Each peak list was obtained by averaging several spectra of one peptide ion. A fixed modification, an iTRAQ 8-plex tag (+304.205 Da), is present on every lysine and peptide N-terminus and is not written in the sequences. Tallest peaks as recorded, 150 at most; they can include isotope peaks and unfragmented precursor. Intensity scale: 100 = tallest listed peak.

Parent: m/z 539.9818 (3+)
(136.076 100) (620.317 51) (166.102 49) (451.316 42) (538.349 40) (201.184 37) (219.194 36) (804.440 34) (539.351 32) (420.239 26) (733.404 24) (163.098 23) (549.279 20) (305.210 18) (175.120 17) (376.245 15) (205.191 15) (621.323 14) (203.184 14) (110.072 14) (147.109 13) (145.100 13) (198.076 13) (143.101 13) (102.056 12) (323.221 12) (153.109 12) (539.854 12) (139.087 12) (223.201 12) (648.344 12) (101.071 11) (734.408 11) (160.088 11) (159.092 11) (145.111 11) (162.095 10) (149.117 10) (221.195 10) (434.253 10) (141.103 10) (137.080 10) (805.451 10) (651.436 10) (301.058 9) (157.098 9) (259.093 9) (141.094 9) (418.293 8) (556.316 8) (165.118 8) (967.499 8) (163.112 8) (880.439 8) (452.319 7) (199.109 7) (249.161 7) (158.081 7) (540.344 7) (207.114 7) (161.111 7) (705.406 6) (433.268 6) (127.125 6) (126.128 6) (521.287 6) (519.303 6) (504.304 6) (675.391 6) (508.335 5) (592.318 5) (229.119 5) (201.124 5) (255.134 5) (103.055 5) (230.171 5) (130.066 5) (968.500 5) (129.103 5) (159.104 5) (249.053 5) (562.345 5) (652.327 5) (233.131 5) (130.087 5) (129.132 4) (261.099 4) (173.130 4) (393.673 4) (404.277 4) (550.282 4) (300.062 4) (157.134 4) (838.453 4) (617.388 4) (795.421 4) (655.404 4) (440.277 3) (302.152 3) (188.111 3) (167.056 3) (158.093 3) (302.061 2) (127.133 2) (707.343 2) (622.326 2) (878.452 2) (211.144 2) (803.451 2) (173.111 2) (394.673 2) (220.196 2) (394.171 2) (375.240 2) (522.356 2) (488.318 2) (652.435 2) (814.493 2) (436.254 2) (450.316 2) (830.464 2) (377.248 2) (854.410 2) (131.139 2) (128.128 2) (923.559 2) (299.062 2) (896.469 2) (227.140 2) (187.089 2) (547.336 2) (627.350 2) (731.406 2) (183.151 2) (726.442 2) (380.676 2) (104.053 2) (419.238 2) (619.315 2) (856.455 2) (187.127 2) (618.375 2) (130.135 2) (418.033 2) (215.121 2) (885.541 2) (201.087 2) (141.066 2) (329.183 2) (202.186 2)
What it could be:
1) DEAIAYLSK 99%
Modified residues: only the fixed ones; Molecular formula: C59[13C]14H120N16[15N]2O22; Theoretical neutral mass: 1616.9235 Da; Bonds covered: 8 of 8; From protein: Protein translocase subunit SecD (secD, P0AG90); Protein's organism: Escherichia coli
Annotated peaks: 451.316 -> y1 | 538.349 -> y2 | 651.436 -> y3 | 814.493 -> y4 | 885.541 -> y5 | 420.239 -> b1 | 549.279 -> b2 | 620.317 -> b3 | 733.404 -> b4 | 804.440 -> b5 | 967.499 -> b6 | 521.287 -> a2 | 592.318 -> a3 | 705.406 -> a4 | 102.056 -> imm E | 136.076 -> imm Y | 305.210 -> cleaved tag | 137.080 -> imm Y 13C | 452.319 -> y1 13C | 550.282 -> b2 13C | 621.323 -> b3 13C | 622.326 -> b3 13C2 | 652.435 -> y3 13C | 734.408 -> b4 13C | 805.451 -> b5 13C | 968.500 -> b6 13C

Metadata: Species: Escherichia coli. The method of fragmentation was HCD.